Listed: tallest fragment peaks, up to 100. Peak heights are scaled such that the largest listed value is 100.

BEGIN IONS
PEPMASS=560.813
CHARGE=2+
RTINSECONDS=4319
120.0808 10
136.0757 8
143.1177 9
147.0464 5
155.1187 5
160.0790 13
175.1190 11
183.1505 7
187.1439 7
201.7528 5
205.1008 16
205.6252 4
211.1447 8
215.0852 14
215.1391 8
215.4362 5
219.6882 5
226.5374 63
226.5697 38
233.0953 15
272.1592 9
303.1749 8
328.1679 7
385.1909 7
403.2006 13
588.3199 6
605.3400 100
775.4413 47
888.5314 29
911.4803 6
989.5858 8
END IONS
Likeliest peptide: MTIGIPLYGR - 0.99
Chemical formula: C51H85N13O13S; Calculated monoisotopic mass: 1119.6111 Da; Share of listed intensity explained: 66%; Protein match: GH18 domain-containing protein (FOMPIDRAFT_40309, S8FD57); Order not shown by the fragments: P6-G9
Interpreted peaks:
136.0757 Y immonium
175.1190 y1
183.1505 internal-IP-CO
187.1439 internal-TI-CO
205.1008 a2
211.1447 internal-IP
215.0852 b2-H2O
215.1391 internal-TI
233.0953 b2
272.1592 internal-TIG
303.1749 y5²⁺
328.1679 b3-H2O
385.1909 b4-H2O
403.2006 b4
588.3199 y5-NH3
605.3400 y5
775.4413 y7
888.5314 y8
989.5858 y9

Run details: Source organism: Fomitopsis pinicola. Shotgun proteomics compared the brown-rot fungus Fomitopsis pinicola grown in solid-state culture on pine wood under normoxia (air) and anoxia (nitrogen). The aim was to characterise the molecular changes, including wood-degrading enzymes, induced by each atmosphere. The protease here was trypsin. Instrument: Orbitrap Exploris 480.